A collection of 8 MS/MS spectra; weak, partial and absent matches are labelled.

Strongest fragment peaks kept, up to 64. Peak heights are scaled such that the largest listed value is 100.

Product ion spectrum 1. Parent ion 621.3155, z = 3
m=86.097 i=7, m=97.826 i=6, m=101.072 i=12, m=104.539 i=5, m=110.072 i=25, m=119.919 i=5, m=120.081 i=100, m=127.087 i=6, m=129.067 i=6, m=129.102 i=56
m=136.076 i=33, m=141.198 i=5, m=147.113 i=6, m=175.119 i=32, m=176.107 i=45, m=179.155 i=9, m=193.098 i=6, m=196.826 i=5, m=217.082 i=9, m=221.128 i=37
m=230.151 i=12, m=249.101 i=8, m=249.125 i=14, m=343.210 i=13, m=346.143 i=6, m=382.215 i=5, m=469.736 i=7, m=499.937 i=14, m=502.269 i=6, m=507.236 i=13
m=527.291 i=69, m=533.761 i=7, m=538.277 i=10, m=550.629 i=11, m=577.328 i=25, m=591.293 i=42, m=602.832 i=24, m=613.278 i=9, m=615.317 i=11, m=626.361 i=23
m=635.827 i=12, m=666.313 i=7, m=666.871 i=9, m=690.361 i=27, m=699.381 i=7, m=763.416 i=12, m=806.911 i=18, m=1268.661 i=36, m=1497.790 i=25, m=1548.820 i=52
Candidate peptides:
1) FTDTKGKQQHVTM(+15.99)PAR isolated at M+1, fair
Neutral mass: 1860.925 Da (M+1 peak)
Marked peaks: 101.072 (immonium Q); 110.072 (immonium H); 120.081 (immonium F); 175.119 (y1); 217.082 (internal TD); 221.128 (a2); 230.151 (internal TK); 249.125 (b2); 343.210 (y3); 346.143 (b3-H2O); 469.736 (y8-NH3²⁺); 499.937 (y13³⁺); 527.291 (y5-CH4SO); 533.761 (y9-NH3²⁺); 538.277 (y14³⁺); 591.293 (y5); 615.317 (p-NH3³⁺); 626.361 (y6-CH4SO); 635.827 (b11²⁺); 690.361 (y6); 806.911 (y14²⁺); 1268.661 (y11); 1497.790 (y13); 1548.820 (y14-CH4SO)

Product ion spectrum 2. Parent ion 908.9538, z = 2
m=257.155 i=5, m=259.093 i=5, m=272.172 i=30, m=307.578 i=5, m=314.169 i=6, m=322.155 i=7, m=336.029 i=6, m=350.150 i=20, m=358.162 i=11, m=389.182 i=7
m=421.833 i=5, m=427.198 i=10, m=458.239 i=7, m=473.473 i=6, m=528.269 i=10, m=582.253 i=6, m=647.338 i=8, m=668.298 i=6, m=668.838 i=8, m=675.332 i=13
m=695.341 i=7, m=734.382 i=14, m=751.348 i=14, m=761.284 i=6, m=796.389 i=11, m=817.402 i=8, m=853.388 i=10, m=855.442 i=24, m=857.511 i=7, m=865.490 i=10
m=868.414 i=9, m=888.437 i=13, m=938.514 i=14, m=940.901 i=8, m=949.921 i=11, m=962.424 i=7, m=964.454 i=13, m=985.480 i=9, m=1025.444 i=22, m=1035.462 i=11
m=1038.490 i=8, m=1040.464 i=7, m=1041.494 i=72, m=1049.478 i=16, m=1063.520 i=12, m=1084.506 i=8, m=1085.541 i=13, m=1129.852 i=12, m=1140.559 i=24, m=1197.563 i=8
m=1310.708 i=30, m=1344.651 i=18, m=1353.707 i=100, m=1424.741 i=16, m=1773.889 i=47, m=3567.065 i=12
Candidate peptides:
1) DIELGFVGSTGSVAYSGR isolated at M+2, good
Chemical formula: C79H123N21O28; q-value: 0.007; Neutral mass: 1815.893 Da (M+2 peak)
Marked peaks: 358.162 (b3); 528.269 (b5); 647.338 (a6); 675.332 (b6); 796.389 (y8); 1041.494 (y11); 1140.559 (y12); 1344.651 (y14)

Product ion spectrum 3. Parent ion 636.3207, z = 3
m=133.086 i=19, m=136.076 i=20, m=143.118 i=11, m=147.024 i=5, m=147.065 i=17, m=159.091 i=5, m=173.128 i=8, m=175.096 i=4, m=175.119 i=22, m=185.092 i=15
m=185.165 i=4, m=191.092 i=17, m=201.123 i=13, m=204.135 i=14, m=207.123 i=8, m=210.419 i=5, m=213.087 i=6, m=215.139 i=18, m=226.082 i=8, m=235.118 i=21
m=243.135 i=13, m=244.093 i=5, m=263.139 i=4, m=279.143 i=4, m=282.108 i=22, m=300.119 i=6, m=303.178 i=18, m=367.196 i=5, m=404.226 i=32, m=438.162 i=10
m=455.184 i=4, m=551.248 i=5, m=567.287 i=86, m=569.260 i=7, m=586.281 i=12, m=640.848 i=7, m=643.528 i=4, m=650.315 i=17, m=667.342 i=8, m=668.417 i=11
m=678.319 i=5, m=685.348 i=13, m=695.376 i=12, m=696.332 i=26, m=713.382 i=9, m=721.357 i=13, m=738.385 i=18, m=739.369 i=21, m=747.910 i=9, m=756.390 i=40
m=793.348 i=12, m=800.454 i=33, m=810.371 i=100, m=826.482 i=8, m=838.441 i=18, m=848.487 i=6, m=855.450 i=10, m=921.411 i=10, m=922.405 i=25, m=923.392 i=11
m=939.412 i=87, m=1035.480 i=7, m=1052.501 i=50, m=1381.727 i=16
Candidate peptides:
1) EGDK(+43.01)LVAVLENEYTGAR, tentative
2) (+43.01)-EGDKLVAVLENEYTGAR, speculative
Positional isomers that this scan does not fully resolve.
Neutral mass: 1905.940 Da
Marked peaks (first sequence): 136.076 (immonium Y); 175.119 (y1); 215.139 (internal LE-CO); 226.082 (internal EN-H2O); 243.135 (internal LE); 244.093 (internal EN); 303.178 (y3); 404.226 (y4); 455.184 (b4-H2O); 567.287 (y5); 569.260 (b5-NH3); 586.281 (b5); 667.342 (b6-H2O); 678.319 (y6-H2O); 685.348 (b6); 696.332 (y6); 738.385 (b7-H2O); 739.369 (b7-NH3); 756.390 (b7); 793.348 (y7-NH3); 810.371 (y7); 838.441 (b8-NH3); 855.450 (b8); 921.411 (y8-H2O); 922.405 (y8-NH3); 939.412 (y8); 1035.480 (y9-NH3); 1052.501 (y9)

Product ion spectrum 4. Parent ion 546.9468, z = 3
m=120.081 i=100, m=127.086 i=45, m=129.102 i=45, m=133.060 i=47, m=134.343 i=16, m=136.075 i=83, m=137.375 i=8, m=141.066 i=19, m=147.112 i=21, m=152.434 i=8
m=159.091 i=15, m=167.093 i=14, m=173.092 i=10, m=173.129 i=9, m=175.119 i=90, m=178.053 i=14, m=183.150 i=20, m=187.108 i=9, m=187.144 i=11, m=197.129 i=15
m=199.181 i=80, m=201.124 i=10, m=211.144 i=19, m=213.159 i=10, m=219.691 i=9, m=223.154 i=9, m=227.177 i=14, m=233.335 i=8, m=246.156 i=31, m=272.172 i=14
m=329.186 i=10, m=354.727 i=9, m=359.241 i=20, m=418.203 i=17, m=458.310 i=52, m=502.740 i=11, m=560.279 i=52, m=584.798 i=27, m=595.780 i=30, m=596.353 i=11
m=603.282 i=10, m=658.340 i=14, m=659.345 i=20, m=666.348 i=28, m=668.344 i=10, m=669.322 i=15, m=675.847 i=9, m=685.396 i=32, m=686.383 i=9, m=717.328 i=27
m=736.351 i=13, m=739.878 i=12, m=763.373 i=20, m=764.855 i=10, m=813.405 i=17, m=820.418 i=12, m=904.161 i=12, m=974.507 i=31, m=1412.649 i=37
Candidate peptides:
1) LIDEHGAD(+57.02)C(+57.02)IVLAR, speculative
2) LIDEH(+57.02)GADC(+57.02)IVLAR, speculative
Positional isomers that this scan does not fully resolve.
Neutral mass: 1637.819 Da
Marked peaks (first sequence): 175.119 (y1); 199.181 (a2); 227.177 (b2); 246.156 (y2); 359.241 (y3); 458.310 (y4); 584.798 (y10²⁺); 736.351 (b7); 763.373 (y13²⁺); 974.507 (y8); 1412.649 (y12)

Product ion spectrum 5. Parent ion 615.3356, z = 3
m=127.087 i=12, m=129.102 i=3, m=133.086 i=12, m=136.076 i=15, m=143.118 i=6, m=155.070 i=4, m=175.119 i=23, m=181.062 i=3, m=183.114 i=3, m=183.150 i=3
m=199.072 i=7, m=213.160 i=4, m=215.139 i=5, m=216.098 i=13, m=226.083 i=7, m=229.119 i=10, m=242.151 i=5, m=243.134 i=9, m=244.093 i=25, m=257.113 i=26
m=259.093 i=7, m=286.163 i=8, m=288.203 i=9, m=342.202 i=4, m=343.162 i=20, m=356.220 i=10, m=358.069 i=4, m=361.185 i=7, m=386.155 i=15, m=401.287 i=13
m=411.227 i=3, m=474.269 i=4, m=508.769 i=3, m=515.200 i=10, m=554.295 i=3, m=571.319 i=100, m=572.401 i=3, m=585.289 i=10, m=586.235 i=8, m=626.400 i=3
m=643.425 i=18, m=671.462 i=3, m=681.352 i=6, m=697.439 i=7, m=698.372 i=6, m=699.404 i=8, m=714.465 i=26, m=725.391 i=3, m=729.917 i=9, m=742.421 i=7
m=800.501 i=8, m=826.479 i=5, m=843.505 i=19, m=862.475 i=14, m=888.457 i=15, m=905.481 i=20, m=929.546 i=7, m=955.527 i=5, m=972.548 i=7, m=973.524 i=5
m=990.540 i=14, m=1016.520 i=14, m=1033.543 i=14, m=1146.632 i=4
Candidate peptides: unknown
Neutral mass: 1842.985 Da

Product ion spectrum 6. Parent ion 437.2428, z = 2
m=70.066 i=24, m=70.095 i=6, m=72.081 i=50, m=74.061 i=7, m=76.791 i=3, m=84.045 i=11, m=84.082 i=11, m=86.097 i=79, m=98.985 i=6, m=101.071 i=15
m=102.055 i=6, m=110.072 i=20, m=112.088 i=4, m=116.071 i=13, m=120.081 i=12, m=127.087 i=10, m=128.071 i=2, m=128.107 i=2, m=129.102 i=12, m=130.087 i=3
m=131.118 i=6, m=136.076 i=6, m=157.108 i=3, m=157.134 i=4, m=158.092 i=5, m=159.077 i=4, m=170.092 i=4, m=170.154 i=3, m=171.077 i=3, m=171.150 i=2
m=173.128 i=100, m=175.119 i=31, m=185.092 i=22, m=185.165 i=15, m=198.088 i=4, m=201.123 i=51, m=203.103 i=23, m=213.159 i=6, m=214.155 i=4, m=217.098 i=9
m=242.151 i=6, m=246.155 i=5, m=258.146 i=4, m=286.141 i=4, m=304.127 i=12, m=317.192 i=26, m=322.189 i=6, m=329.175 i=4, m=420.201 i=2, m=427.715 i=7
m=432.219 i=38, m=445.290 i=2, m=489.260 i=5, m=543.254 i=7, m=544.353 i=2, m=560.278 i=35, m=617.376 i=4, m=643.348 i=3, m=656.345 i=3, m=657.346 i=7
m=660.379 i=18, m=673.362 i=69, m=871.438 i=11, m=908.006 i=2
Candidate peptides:
1) TVLQN(+0.98)AAR, firm
Chemical formula: C36H64N12O13; Precursor error: -0.6 ppm; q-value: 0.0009; Neutral mass: 872.471 Da
Marked peaks: 72.081 (immonium V); 74.061 (a1); 84.045 (immonium Q-NH3); 86.097 (immonium L/I); 101.071 (immonium Q); 112.088 (immonium R-NH3); 157.108 (y1-H2O); 158.092 (y1-NH3); 173.128 (a2); 175.119 (y1); 185.165 (internal VL-CO); 201.123 (b2); 213.159 (internal VL); 214.155 (internal LQ-CO); 242.151 (internal LQ); 246.155 (y2); 317.192 (y3); 432.219 (y4); 543.254 (y5-NH3); 560.278 (y5); 673.362 (y6)

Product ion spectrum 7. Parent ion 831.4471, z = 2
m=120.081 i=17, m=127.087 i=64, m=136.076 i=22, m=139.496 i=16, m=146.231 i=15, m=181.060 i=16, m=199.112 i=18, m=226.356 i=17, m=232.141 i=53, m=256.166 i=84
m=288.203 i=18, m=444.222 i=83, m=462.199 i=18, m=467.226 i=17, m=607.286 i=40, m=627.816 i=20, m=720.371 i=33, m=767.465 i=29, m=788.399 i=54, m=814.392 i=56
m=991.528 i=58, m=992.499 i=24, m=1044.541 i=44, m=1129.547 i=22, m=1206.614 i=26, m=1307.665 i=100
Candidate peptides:
1) VGVVTNTGTIIYPD(+57.02)R, speculative
Neutral mass: 1660.880 Da
Marked peaks: 136.076 (immonium Y); 256.166 (b3); 444.222 (y3); 607.286 (y4); 720.371 (y5); 991.528 (y8); 1206.614 (y10); 1307.665 (y11)

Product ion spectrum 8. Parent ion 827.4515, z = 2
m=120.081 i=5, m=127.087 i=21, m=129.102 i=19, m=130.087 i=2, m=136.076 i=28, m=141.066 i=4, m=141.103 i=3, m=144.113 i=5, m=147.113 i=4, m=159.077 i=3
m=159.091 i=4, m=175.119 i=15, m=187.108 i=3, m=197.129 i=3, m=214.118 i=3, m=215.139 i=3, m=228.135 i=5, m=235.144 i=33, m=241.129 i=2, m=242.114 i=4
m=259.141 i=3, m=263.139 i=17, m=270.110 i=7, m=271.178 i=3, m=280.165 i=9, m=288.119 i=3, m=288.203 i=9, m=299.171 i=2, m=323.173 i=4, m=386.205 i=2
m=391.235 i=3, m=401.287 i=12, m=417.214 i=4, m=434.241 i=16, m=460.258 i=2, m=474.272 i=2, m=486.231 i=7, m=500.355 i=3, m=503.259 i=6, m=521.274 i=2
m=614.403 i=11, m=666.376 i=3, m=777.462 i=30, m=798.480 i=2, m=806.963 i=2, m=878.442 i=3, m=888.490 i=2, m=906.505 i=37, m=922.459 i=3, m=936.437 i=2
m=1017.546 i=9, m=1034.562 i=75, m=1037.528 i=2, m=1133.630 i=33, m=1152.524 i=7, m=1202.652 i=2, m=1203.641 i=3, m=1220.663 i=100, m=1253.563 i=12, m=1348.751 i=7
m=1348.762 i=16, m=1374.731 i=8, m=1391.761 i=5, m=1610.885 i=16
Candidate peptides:
1) YVK(+43.01)SVQEYNVLLR, good
Chemical formula: C75H120N20O22; Precursor error: -0.1 ppm; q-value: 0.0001; Neutral mass: 1652.888 Da
Marked peaks: 136.076 (immonium Y); 175.119 (y1); 187.108 (internal SV); 214.118 (internal NV); 228.135 (internal VQ); 235.144 (a2); 241.129 (internal K(+43.01)S-H2O); 259.141 (internal K(+43.01)S); 263.139 (b2); 271.178 (y2-NH3); 288.203 (y2); 401.287 (y3); 417.214 (b3-NH3); 434.241 (b3); 500.355 (y4); 503.259 (b4-H2O); 521.274 (b4); 614.403 (y5); 777.462 (y6); 888.490 (y7-H2O); 906.505 (y7); 1034.562 (y8); 1133.630 (y9); 1202.652 (y10-H2O); 1203.641 (y10-NH3); 1220.663 (y10); 1374.731 (y11-NH3); 1391.761 (y11)

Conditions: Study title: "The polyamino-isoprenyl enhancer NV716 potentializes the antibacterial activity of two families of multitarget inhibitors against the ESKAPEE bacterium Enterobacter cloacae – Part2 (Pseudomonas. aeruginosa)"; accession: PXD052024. Sample organism: Pseudomonas aeruginosa BWHPSA046. For digestion, trypsin was used. Instrument | Q Exactive Plus. Multiply charged fragments may be listed at their singly charged m/z, since the data were charge-deconvoluted.